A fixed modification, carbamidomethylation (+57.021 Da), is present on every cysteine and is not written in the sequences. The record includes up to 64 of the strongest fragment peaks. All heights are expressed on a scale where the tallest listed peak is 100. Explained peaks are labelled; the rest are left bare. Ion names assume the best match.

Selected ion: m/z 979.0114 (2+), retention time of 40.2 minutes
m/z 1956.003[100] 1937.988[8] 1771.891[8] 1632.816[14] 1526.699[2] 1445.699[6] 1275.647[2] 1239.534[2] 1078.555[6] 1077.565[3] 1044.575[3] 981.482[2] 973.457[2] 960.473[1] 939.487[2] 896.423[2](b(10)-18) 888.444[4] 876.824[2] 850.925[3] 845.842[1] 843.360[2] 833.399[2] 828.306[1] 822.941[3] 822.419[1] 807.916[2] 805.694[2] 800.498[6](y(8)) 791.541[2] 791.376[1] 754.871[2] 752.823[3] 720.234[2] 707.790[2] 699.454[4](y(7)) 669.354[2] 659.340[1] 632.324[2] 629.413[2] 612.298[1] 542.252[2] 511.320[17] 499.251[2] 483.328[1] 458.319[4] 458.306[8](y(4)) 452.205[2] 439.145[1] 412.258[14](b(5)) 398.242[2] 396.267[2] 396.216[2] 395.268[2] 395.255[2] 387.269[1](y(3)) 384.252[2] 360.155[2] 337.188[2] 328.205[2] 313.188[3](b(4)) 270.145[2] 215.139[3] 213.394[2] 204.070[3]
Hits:
1. ALAGVTGDNDDQTAGIAIVR (prob. 0.90)
Chemical formula: C81H137N25O31 | Theoretical neutral mass: 1955.9912 Da | Precursor mass error: +8.7 ppm | Explained intensity: 13% | Bonds covered: 6 of 19 | Protein: Chaperonin GroEL (groL, A0A290MVD2) | Species: Caulobacter vibrioides | Observed mass: 1956.008 Da | Residues whose order the peaks leave open: A1-G4, T6-Q12, A14-I16, I18-R20

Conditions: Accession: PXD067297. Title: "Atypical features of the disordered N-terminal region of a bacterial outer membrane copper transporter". The sample was obtained from Caulobacter vibrioides NA1000. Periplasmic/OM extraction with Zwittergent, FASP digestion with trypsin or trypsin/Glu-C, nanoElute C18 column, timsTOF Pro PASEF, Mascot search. Conditions of this sample: strain: NA1000; medium: PYE. Cleavage enzyme: trypsin. The measurements were made on timsTOF Pro.